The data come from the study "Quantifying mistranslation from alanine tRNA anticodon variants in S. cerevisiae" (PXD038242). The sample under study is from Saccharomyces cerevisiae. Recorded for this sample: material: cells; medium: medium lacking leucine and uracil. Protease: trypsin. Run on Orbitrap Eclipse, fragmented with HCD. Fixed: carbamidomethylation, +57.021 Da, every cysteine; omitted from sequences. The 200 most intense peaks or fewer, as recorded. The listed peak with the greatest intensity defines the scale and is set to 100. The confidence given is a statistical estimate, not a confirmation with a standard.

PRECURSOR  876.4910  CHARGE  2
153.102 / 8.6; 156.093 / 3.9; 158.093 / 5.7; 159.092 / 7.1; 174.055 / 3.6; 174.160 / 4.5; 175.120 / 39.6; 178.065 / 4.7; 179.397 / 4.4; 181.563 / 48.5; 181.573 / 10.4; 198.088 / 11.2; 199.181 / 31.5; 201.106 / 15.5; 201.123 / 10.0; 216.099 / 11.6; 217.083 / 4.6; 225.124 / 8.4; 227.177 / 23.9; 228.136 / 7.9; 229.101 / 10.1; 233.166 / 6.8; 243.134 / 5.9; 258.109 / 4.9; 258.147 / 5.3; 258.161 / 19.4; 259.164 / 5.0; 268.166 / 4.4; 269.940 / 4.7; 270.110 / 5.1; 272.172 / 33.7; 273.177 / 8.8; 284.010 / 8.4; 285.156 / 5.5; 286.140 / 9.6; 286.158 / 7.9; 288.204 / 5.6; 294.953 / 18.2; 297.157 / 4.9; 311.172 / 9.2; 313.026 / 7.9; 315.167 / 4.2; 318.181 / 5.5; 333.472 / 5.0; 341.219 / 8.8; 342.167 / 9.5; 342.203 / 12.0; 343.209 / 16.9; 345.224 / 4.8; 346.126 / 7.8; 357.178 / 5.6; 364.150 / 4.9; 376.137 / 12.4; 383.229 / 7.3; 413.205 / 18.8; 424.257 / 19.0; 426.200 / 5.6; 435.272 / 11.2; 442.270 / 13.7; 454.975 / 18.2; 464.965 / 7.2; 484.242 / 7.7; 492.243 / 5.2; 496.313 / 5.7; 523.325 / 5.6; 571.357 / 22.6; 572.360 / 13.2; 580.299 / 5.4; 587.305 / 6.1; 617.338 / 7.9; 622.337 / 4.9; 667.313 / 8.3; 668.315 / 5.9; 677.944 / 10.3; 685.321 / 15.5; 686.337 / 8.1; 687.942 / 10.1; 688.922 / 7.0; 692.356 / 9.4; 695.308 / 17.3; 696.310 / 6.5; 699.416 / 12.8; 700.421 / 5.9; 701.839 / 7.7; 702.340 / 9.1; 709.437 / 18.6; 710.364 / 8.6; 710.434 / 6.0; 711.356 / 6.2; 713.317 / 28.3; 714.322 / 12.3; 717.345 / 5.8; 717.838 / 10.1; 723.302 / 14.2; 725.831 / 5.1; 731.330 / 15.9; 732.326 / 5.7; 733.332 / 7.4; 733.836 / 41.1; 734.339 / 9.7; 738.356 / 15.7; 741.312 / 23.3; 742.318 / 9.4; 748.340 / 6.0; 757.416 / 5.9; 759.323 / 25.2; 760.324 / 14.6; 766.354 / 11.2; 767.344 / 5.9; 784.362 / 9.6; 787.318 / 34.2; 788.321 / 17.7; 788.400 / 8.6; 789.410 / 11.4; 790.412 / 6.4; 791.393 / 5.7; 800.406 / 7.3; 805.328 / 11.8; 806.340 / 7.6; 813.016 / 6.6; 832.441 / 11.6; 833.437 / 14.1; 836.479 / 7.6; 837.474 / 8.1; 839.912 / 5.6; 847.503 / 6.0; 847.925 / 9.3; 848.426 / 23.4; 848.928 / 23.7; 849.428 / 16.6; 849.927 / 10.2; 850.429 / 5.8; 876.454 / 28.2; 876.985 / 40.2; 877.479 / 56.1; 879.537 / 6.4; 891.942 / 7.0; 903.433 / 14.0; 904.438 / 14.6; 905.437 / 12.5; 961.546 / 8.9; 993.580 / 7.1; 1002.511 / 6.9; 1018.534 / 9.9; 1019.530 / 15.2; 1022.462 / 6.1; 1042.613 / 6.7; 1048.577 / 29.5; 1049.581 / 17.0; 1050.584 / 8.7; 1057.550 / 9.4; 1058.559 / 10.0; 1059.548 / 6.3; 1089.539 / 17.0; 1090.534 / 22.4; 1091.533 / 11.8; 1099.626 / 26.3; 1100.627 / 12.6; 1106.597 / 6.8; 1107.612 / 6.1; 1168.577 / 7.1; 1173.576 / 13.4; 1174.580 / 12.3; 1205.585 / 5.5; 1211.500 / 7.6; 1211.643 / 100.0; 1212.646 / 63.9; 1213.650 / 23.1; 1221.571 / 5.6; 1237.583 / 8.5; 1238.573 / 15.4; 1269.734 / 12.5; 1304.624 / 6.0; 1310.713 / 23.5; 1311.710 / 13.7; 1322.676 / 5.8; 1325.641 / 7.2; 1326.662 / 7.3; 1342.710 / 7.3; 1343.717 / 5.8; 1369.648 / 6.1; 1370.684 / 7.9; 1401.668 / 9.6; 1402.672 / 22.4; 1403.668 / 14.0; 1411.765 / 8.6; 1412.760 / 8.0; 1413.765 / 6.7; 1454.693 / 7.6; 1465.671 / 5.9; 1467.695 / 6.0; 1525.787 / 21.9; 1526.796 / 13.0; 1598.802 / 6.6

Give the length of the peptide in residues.
14 amino acid residues.

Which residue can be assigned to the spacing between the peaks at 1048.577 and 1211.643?
Delta = 163.066; match: tyrosine (Y) (residue mass 163.063).

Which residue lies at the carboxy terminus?
Arginine, i.e. R.

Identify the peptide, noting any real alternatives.
IINTVYSNK[Acetyl]EIFLR (high)

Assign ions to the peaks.
1211.64,y9
1212.65,y9 isotope
175.12,y1
199.18,a2
1048.58,y8
227.18,b2
1310.71,y10
1213.65,y9 2nd isotope
1525.79,y12
424.26,b4-H2O
1049.58,y8 isotope
1311.71,y10 isotope
442.27,b4
1526.80,y12 isotope
435.27,y3
1058.56,b9-NH3
961.55,y7
341.22,b3
1050.58,y8 2nd isotope
1411.77,y11
1412.76,y11 isotope
1413.77,y11 2nd isotope
847.50,y6
158.09,y1-NH3
523.33,b5-H2O
288.20,y2
297.16,internal NTV-H2O
315.17,internal NTV

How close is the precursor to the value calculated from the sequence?
That is an error of +3.2 ppm, since the calculated m/z is 876.4882.

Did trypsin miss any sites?
Zero missed sites.

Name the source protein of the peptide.
ATP-dependent molecular chaperone HSC82 (HSC82, P15108), residues 19 to 32; number of other genes with the same peptide: 1.

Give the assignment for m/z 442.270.
The peak at m/z 442.270 belongs to b4, i.e. the first 4 residues (IINT), charge 1+.